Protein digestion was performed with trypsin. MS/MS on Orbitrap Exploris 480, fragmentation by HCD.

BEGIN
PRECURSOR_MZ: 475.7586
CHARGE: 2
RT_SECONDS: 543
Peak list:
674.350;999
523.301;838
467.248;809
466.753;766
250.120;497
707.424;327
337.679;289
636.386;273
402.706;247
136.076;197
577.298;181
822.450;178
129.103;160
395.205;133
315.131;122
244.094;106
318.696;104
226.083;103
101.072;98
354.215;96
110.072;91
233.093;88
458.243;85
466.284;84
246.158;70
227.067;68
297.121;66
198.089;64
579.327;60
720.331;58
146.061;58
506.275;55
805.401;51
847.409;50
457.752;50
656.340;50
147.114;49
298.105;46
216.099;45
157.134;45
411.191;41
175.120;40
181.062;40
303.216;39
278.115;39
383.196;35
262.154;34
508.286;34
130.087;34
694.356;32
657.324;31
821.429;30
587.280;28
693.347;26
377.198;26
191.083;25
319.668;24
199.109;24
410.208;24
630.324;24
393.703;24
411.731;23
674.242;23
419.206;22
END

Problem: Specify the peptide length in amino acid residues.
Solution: It contains 8 residues.

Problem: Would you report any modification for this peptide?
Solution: No modification to report.

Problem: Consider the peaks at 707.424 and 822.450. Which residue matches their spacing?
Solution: The gap comes to 115.026. The residue that fits is aspartate (D), residue mass 115.027.

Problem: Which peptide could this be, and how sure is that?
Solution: QDALGYRK (confidence 99%)

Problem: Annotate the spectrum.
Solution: 523.301 is y4 | 467.248 is precursor-NH3²⁺ | 466.753 is precursor-H2O²⁺ | 707.424 is y6 | 636.386 is y5 | 402.706 is b7²⁺ | 136.076 is imm. Y | 822.450 is y7 | 129.103 is y1-H2O | 315.131 is b3 | 244.094 is b2 | 318.696 is y5²⁺ | 226.083 is b2-H2O | 101.072 is a1 | 354.215 is y6²⁺ | 466.284 is y3 | 227.067 is b2-NH3 | 297.121 is b3-H2O | 506.275 is y4-NH3 | 147.114 is y1 | 298.105 is b3-NH3 | 216.099 is a2 | 411.191 is b4-NH3 | 303.216 is y2 | 262.154 is y4²⁺ | 130.087 is y1-NH3 | 377.198 is int. GYR | 410.208 is b4-H2O | 393.703 is b7-H2O²⁺ | 411.731 is y7²⁺